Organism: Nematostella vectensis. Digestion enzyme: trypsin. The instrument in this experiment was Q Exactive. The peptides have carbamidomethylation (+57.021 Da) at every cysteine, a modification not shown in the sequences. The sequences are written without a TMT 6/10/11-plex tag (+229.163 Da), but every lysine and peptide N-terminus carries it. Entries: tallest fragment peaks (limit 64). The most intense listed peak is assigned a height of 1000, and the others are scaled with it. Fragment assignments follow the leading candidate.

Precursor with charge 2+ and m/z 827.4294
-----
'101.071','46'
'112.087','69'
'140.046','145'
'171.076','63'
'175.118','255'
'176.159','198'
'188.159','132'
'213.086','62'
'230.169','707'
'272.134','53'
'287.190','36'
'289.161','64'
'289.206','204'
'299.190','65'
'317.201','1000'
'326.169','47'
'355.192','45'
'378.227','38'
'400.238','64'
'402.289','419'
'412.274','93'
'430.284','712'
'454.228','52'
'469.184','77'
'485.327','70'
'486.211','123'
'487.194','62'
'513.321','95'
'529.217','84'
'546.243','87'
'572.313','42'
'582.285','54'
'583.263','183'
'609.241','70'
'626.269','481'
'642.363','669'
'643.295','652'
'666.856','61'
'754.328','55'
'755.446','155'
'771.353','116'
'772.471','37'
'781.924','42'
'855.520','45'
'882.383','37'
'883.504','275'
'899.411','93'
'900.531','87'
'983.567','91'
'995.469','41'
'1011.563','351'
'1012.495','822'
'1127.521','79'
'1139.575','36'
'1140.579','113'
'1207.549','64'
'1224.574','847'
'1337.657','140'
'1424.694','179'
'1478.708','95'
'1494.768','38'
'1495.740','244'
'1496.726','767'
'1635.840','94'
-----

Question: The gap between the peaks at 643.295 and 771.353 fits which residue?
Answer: The difference is 128.058, which corresponds to glutamine (Q), residue mass 128.059.

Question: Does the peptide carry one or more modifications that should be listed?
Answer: Modifications to report: none.

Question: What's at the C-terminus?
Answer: That is arginine (R).

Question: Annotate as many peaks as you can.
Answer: 175.118 (y1), 289.161 (y2), 546.243 (y4), 643.295 (y5), 771.353 (y6), 899.411 (y7), 1012.495 (y8), 1127.521 (y9), 1224.574 (y10), 1337.657 (y11), 317.201 (b1), 430.284 (b2), 642.363 (b4), 755.446 (b5), 883.504 (b6), 1011.563 (b7), 272.134 (y2-NH3), 529.217 (y4-NH3), 626.269 (y5-NH3), 754.328 (y6-NH3), 882.383 (y7-NH3), 995.469 (y8-NH3), 1207.549 (y10-NH3), 412.274 (b2-H2O), 289.206 (a1), 402.289 (a2), 983.567 (a7), 213.086 (PD internal), 326.169 (LPD internal), 454.228 (PDLQ internal), 469.184 (PPCN internal), 582.285 (PDLQQ internal), 101.071 (imm. Q), 112.087 (imm. R-NH3), 230.169 (whole tag)

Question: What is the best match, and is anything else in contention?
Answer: SLPDLQQPPCNR
How sure: 0.99

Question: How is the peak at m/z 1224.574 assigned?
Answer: m/z 1224.574 corresponds to y10, i.e. the last 10 residues (PDLQQPPCNR), charge 1+.

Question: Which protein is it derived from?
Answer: RNA helicase (NEMVEDRAFT_v1g95706, A7RWA7), residues 231 to 242.